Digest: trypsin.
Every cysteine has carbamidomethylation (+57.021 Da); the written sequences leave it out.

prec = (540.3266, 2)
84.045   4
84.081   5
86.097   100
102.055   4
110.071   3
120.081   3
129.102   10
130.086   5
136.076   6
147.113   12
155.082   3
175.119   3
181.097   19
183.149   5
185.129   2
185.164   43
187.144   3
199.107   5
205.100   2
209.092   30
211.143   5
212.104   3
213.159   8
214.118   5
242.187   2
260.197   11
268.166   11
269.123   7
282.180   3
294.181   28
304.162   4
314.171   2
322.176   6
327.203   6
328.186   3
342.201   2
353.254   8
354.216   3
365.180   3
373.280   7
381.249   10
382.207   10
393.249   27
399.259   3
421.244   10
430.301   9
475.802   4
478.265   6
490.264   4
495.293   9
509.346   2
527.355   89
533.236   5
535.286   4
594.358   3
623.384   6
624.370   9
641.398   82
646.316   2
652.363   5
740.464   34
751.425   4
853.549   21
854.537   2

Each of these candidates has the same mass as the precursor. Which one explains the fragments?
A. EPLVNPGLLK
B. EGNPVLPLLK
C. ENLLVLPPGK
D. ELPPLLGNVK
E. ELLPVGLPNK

EPLVNPGLLK, labeled A.

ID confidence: 99%
Interpreted peaks:
147.113: y1
260.197: y2
373.280: y3
430.301: y4
527.355: y5
641.398: y6
740.464: y7
853.549: y8
475.802: y9(2+)
129.102: y1-H2O
130.086: y1-NH3
242.187: y2-H2O
624.370: y6-NH3
209.092: b2-H2O
322.176: b3-H2O
421.244: b4-H2O
535.286: b5-H2O
102.055: a1
199.107: a2
155.082: int. PG
183.149: int. PL-CO
185.164: int. LV-CO
211.143: int. PL
212.104: int. NP
213.159: int. LV
214.118: int. VN
268.166: int. PGL
269.123: int. NPG
327.203: int. LVN
381.249: int. PGLL
382.207: int. NPGL
84.045: Imm-E-H2O
84.081: Imm-K-NH3
86.097: Imm-L/I